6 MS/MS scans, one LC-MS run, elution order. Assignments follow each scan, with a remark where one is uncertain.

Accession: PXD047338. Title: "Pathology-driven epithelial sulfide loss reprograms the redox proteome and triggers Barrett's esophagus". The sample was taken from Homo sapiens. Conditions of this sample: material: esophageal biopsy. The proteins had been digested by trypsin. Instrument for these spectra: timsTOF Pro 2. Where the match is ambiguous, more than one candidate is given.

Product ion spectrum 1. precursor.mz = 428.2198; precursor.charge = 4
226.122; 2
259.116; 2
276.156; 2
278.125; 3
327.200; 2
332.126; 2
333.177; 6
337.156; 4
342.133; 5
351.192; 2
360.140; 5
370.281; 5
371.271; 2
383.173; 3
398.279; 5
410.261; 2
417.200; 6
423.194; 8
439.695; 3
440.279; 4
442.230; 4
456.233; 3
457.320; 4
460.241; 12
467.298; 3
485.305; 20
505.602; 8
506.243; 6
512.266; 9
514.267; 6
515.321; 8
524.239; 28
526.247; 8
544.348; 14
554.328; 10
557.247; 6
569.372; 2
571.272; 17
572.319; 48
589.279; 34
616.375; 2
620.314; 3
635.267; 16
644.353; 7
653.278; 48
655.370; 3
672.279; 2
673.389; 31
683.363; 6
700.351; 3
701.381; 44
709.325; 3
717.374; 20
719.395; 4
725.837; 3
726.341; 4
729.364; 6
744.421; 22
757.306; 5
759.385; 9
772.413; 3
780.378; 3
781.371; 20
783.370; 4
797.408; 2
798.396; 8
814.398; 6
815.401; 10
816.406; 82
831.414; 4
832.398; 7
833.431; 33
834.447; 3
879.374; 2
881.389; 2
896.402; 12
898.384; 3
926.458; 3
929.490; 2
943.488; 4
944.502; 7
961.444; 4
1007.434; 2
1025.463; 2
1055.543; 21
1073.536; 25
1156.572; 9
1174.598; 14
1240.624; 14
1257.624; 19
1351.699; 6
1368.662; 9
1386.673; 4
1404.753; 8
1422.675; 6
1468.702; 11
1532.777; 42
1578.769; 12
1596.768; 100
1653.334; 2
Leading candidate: LGGK(me3)LSSEDKETM(ox)EK
Probability: 85%
Formula: C71H124N18O28S
Matched intensity: 36%
Peak labels:
276.156 y2
370.281 a4
398.279 b4
417.200 internal-LSSE
423.194 y3
439.695 y7-H2O(2+)
460.241 y4-CH4SO
524.239 y4
589.279 y5-CH4SO
635.267 y5-H2O
644.353 b12(2+)
653.278 y5
717.374 y6-CH4SO
781.371 y6
879.374 y7-NH3
896.402 y7
929.490 b9
961.444 y8-CH4SO
1007.434 y8-H2O
1025.463 y8
1532.777 y14-CH4SO
1578.769 y14-H2O
1596.768 y14

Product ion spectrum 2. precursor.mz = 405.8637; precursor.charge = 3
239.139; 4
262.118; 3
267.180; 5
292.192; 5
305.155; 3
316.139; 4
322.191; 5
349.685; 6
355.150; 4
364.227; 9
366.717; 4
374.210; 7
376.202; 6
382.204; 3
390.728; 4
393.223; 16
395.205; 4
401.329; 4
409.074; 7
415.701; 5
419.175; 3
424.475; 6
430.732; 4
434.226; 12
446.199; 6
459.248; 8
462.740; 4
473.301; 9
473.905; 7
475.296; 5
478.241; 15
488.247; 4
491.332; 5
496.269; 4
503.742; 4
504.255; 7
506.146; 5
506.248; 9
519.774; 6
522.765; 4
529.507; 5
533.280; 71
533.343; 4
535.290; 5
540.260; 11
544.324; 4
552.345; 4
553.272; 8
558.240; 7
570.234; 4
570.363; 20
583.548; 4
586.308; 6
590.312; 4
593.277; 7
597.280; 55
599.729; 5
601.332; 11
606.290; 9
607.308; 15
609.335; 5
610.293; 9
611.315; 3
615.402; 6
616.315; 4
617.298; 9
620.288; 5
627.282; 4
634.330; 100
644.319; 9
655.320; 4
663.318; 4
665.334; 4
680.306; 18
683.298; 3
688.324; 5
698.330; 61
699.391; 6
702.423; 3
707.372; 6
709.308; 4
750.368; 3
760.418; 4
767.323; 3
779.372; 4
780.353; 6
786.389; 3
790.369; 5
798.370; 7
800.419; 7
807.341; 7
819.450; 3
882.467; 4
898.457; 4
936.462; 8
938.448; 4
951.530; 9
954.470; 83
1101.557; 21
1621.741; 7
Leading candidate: not identified

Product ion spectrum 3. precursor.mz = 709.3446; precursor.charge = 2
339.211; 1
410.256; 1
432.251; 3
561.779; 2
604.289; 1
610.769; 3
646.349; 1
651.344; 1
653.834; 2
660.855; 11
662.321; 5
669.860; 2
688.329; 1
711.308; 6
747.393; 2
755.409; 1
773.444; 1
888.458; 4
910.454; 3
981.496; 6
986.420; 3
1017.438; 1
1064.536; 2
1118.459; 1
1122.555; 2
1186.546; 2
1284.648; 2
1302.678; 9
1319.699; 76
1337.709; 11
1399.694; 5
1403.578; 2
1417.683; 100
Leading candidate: RVT(ph)AYTVDVTGR
Probability: 90%
Formula: C57H97N18O22P
Matched intensity: 10%
Peak labels:
339.211 b3-H3PO4
410.256 b4-H3PO4
432.251 y4
646.349 y6
747.393 y7
773.444 b7-H3PO4
888.458 b8-H3PO4
910.454 y8
981.496 y9
986.420 b8
1064.536 y10-H3PO4
1186.546 b10

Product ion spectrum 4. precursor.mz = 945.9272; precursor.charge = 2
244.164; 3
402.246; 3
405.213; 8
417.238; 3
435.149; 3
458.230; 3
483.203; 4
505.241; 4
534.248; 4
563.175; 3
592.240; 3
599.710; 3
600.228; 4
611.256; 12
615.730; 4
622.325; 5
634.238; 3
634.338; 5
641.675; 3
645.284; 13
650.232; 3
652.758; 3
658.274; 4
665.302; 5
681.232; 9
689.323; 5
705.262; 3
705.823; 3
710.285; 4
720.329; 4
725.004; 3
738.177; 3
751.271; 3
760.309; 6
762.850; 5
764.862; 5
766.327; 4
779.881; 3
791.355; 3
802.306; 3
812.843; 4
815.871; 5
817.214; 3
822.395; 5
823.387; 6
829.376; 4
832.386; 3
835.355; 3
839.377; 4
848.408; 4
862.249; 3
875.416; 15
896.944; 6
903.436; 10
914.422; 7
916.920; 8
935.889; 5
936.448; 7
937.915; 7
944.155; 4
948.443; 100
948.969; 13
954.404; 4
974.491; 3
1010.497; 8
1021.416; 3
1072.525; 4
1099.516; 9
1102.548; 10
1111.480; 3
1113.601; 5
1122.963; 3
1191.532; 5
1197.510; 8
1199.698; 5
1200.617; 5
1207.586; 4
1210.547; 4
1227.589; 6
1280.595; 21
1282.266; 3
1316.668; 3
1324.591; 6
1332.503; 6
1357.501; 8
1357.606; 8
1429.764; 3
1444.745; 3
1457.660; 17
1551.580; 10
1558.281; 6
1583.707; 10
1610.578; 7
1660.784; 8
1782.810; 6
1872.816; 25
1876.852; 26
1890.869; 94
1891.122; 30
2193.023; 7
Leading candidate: VADFTEQYNEQYGAVR with an M+1 precursor
Probability: 40%
Peak labels:
402.246 y4
534.248 b5
645.284 b6-H2O
720.329 y12-H2O(2+)
791.355 b7
822.395 y7
936.448 y8
954.404 b8
1099.516 y9
1197.510 b10
1210.547 y10-NH3
1227.589 y10
1457.660 y12

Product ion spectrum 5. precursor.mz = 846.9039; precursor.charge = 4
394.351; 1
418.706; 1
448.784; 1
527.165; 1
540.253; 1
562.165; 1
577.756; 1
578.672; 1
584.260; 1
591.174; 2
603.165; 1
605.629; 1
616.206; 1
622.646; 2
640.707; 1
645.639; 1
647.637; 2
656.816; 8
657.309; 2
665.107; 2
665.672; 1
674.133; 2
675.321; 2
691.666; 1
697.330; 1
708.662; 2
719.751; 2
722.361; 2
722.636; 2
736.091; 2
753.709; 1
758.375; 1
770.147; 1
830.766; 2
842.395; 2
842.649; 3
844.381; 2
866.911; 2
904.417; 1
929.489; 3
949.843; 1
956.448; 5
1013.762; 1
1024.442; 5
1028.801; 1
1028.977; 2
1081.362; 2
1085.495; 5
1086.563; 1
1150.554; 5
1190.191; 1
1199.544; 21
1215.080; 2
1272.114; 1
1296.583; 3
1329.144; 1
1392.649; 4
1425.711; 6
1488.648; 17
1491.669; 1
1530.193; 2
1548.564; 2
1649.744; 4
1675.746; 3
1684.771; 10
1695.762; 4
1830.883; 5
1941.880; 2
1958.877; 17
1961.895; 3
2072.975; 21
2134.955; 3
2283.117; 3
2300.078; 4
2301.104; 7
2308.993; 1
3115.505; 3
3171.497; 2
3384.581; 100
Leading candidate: NTNRDQNLENLIEVNSHVSENKN(deam)GSSNTGAK
Probability: 60%
Also possible: NTNRDQNLENLIEVNSHVSEN(deam)KNGSSNTGAK (confidence 10%); NTNRDQNLENLIEVNSHVSENKNGSSN(deam)TGAK (confidence 10%)
Peak labels under the best match:
656.816 b11(2+)
691.666 y20(3+)
697.330 y14(2+)
842.395 prec-H2O(4+)
842.649 prec-NH3(4+)
956.448 b8
1085.495 b9
1150.554 y22(2+)
1199.544 b10
1215.080 y23(2+)
1392.649 y26(2+)
1425.711 b12
1830.883 y18
1941.880 y19-H2O
2072.975 y20
2283.117 y22-NH3
2300.078 y22
3384.581 prec

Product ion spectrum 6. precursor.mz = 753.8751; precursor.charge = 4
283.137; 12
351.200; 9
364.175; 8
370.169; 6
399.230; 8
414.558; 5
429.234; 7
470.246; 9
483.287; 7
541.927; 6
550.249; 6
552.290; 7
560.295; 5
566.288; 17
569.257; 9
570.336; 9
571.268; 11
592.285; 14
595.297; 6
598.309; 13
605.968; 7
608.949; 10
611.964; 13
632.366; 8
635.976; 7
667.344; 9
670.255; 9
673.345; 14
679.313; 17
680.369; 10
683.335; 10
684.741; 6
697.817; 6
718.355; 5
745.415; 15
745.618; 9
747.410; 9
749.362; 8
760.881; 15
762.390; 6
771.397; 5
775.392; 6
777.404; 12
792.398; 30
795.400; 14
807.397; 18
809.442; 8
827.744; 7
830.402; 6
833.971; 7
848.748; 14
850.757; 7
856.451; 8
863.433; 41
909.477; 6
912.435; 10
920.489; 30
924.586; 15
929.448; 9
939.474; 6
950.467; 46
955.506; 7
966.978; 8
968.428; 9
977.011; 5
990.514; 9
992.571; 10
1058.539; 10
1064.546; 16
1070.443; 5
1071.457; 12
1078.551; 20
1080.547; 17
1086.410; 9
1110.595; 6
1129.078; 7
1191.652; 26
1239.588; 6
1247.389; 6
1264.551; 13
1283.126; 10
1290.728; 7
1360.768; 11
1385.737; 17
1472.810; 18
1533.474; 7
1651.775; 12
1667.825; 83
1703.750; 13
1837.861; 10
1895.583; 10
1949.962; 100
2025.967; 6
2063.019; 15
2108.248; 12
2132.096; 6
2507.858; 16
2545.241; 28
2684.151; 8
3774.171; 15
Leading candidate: KVADALTNAVAHVDDM(ox)PNALSALSDLHAH
Probability: 90%
Formula: C128H206N38O44S
Matched intensity: 36%
Peak labels:
283.137 internal-PNA
364.175 y3
429.234 internal-LSDL
592.285 y5
673.345 y13(2+)
679.313 y6
749.362 prec-H2O(4+)
760.881 b15(2+)
792.398 y7
863.433 y8
929.448 b27(3+)
950.467 y9
966.978 b19-NH3(2+)
1191.652 b12
1290.728 b13
1667.825 b16
1949.962 b19
2063.019 b20